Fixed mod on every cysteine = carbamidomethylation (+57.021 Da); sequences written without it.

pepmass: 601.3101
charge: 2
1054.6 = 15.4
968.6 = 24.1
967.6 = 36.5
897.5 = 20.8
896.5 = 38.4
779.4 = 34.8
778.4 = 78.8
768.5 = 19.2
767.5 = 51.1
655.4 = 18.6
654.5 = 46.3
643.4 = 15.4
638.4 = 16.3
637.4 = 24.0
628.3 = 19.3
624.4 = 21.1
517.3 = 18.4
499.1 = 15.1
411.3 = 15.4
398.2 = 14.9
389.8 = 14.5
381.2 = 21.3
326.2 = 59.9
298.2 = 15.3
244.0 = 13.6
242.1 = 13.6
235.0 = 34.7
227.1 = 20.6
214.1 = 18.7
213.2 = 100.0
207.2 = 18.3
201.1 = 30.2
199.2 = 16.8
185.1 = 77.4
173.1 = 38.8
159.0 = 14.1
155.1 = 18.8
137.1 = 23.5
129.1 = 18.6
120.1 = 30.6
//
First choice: M[Oxidation]SAEINEIIR[Label:13C(6)15N(4)], probability 99%
Formula: C43[13C]6H86N10[15N]4O18S
Mass error: +0.7 ppm
Backbone bonds with an ion: 8 of 9
Source protein: Vinculin (VCL, P18206)
Position in protein: 237-246
Order not fixed by the main ion series: N6-E7
Fragment ions:
- 120.1: a1+
- 185.1: y1+
- 207.2: a2+
- 235.0: b2+
- 298.2: y2+
- 411.3: y3+
- 637.4: y5-NH3+
- 654.5: y5+
- 655.4: y5+ isotope
- 767.5: y6+
- 768.5: y6+ isotope
- 896.5: y7+
- 897.5: y7+ isotope
- 967.6: y8+
- 968.6: y8+ isotope
- 1054.6: y9+

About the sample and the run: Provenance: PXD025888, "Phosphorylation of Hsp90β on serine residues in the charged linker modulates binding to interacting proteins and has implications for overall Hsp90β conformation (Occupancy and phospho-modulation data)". The sample originates from Homo sapiens. The instrument was Orbitrap Fusion. The fragment scans are low resolution (about ±0.5 m/z).